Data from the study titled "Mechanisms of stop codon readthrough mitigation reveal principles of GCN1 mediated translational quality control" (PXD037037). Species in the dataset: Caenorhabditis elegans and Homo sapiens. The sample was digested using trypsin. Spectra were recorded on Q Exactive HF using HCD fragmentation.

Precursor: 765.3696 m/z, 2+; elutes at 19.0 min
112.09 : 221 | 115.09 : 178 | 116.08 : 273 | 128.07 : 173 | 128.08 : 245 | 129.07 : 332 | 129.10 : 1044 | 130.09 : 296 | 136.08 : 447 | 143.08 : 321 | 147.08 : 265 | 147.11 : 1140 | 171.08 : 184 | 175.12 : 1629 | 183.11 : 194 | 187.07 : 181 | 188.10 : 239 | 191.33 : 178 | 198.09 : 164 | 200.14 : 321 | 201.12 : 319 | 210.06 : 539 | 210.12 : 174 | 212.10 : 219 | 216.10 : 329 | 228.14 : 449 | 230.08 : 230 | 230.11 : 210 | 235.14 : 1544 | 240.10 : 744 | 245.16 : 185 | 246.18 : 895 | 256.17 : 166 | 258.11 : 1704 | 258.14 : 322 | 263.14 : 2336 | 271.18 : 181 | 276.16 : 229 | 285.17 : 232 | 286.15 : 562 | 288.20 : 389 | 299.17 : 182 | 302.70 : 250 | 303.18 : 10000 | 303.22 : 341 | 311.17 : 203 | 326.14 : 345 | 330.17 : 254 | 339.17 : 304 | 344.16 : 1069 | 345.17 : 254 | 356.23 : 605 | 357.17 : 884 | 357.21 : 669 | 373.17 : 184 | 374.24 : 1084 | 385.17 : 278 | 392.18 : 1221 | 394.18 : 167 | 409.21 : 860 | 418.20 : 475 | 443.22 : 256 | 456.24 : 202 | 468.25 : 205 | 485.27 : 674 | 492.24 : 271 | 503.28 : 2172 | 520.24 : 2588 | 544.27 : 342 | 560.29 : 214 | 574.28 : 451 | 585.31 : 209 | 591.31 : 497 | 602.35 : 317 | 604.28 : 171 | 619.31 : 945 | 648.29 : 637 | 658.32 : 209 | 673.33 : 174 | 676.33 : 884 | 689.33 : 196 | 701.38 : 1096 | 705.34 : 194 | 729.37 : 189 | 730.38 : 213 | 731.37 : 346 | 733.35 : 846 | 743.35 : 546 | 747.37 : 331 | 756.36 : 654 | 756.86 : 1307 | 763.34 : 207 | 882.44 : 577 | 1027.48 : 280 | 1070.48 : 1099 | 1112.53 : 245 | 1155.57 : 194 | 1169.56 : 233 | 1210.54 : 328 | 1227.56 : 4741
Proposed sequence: NTQVPARDTEDQR (confidence 99%)
Modifications: none
Mass error: +1.1 ppm
Backbone bonds with an ion: 9 of 12
Protein: Cytochrome b-c1 complex subunit Rieske, mitochondrial (isp-1, O44512)
Position in protein: 98-110
Observed mass: 1528.725 Da
Fragment assignments:
y2 303.18
b11 1227.56
y1 175.12
p-NH3(2+) 756.86
y9-NH3 1070.48
b3 344.16
p-H2O(2+) 756.36
y5 648.29
b8 882.44
y2-NH3 286.15
y3 418.20
b3-H2O 326.14
y9(2+) 544.27
b2 216.10
b11-NH3 1210.54
b9(2+) 492.24
b4 443.22
b10 1112.53
a2 188.10
y10-NH3 1169.56
y2-H2O 285.17
Imm-R-NH3 112.09
y6 763.34
b2-H2O 198.09